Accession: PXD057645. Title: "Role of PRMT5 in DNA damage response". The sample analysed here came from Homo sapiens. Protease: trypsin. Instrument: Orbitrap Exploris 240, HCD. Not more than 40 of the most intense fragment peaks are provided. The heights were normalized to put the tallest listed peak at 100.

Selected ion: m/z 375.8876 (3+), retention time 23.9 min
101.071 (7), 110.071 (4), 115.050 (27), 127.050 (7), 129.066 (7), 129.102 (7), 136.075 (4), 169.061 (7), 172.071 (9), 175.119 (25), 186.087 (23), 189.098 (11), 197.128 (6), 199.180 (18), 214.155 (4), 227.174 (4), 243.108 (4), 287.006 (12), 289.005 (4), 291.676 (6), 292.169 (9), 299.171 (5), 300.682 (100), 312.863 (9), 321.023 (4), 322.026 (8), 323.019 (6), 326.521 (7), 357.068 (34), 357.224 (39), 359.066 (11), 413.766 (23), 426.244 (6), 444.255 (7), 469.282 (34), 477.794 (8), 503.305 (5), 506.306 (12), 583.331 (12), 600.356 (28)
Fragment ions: 175.12 = y1 +R | 503.31 = y4 +TAR | 600.36 = y5 +P | 300.68 = y5^2 | 357.22 = y6^2 +I | 413.77 = y7^2 +I | 477.79 = y8^2 +Q | 506.31 = y9^2 +G | 115.05 = b2 +GG | 172.07 = b3 +G | 583.33 = y5-17 | 291.68 = y5-18^2 | 292.17 = y5-17^2 | 469.28 = y8-17^2 | 186.09 = int(GQ) | 199.18 = int(II-28) | 227.17 = int(II) | 243.11 = int(GGQ) | 299.17 = int(GQI) | 426.24 = int(PTAR) | 101.07 = imm(Q)
Proposed sequence: GGGQIIPTARR (99%)
Modifications: none
Molecular formula: C47H84N18O14
Theoretical neutral mass: 1124.6414 Da
Matched intensity: 72%
Bonds covered: 7 of 10
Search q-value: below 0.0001
Observed mass: 1124.641 Da
Order taken from the database: T8-R10